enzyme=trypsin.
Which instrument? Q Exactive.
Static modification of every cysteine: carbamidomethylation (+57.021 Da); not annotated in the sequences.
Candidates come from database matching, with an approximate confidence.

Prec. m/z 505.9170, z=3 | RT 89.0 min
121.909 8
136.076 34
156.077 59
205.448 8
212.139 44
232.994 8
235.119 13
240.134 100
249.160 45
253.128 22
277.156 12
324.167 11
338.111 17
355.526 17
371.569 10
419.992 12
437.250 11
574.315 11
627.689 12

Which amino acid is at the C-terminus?
H (histidine).

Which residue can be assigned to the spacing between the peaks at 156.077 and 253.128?
The separation is 97.051, consistent with proline (P) at residue mass 97.053.

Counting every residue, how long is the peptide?
Its length is 13 residues.

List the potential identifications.
* S[Phospho]GLIYLTNHIAPH [very high, 98%]

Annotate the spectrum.
136.076 imm. Y, 156.077 y1, 235.119 y2-18, 240.134 b3-98, 249.160 internal IY-28, 253.128 y2, 277.156 internal IY, 324.167 y3, 338.111 b3, 437.250 y4, 574.315 y5